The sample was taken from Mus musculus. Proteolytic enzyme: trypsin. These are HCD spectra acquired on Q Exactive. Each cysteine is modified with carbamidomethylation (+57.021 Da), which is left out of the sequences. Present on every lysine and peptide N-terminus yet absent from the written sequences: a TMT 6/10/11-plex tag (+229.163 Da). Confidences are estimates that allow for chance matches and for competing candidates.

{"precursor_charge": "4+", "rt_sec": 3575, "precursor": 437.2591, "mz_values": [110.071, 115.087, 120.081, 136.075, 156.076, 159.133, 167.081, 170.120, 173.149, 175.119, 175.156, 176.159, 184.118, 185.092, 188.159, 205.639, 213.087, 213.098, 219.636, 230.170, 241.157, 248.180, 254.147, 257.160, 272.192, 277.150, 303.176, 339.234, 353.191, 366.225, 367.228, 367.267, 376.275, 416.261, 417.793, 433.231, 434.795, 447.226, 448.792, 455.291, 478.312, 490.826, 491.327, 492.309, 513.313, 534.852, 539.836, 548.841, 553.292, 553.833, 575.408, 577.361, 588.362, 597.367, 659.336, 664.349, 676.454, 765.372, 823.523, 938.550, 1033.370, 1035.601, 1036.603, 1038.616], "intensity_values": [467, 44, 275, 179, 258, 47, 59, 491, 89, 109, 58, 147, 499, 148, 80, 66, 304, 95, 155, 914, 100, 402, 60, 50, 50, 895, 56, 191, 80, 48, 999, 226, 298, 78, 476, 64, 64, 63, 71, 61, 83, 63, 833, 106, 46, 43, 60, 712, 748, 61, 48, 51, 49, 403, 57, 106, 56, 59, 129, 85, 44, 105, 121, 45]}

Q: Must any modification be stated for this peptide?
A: No, none to report.

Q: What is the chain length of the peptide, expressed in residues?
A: Length: 9 residues.

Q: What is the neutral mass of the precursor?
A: With 1.00728 as the proton mass, (m/z − 1.00728) × 4 = 1745.007 Da.

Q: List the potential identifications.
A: HADPDFTKK
Conf.: 0.99
Alternative assignments: n/a

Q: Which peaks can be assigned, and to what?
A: 110.071 = H immonium | 120.081 = F immonium | 184.118 = b1²⁺ | 185.092 = int DP-CO | 213.087 = int DP | 219.636 = b2²⁺ | 230.170 = whole tag | 277.150 = b3²⁺ | 339.234 = a1 | 367.228 = b1 | 367.267 = y2²⁺ | 376.275 = y1 | 417.793 = y3²⁺ | 491.327 = y4²⁺ | 539.836 = y5-H2O²⁺ | 548.841 = y5²⁺ | 553.292 = b3 | 588.362 = y6-H2O²⁺ | 597.367 = y6²⁺ | 765.372 = b5

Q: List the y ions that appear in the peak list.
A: y1, y2, y3, y4, y5 and y6.

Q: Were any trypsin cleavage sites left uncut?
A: 1 (after K8).

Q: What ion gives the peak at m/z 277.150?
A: m/z 277.150 = b3²⁺; the first 3 residues (HAD), charge 2+.